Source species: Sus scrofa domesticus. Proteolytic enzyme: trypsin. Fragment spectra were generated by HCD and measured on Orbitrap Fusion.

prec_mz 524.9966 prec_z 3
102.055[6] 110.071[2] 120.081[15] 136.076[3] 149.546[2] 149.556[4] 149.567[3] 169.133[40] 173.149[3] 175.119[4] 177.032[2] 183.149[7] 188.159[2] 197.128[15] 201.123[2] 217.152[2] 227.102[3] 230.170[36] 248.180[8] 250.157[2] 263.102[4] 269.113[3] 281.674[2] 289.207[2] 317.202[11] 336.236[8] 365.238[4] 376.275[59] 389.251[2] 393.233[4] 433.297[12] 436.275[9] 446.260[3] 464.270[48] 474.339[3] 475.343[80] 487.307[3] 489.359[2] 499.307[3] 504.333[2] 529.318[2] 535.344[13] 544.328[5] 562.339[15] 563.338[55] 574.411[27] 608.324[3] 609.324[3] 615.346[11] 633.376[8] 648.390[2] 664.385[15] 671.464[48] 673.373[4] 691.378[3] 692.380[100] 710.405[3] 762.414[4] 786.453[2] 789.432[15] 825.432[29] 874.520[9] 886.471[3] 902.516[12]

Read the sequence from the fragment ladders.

The precursor is at m/z 524.9966, its charge is 3+, and its neutral mass is 1571.968 Da.

y series (read from the C-terminus; start 19.018, water plus a proton):
y1 376.275: +357.257 = K(+229.16)
y2 475.343: +99.068 = V
y3 574.411: +99.068 = V
y4 671.464: +97.053 = P
Taking the last y ion from MH+ leaves 901.51 = a gap that this step does not resolve

b ladder, read from the N-terminal end, beginning with a proton (1.007):
b1 317.202: +316.195 = S with the terminal +229.16
b2 464.270: +147.068 = F
b3 563.338: +99.068 = V
b4 692.380: +129.042 = E
b5 789.432: +97.052 = P
b6 902.516: +113.084 = L/I

The peptide in the match is (tmt)-SFVEPLPVVK(tmt), at 1571.969 Da by calculation. The masses do not tell L from I, so that choice is not read from the ladders.

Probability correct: 99%
Explained peaks: {"y1": 376.275, "y2": 475.343, "y3": 574.411, "y4": 671.464, "y4++": 336.236, "b1": 317.202, "b2": 464.270, "b3": 563.338, "b4": 692.380, "b5": 789.432, "b6": 902.516, "b2-H2O": 446.260, "a1": 289.207, "a2": 436.275, "a3": 535.344, "a4": 664.385, "a6": 874.520, "internal PV-CO": 169.133, "internal PV": 197.128, "internal EP": 227.102, "Imm-E": 102.055, "Imm-F": 120.081, "cleaved tag": 230.170}
Probable co-eluting peptide: (tmt)-YAVFDLAEGK(tmt) (3+), giving y2 433.297, y3 562.339, y4 633.376, b4 710.405, b5 825.432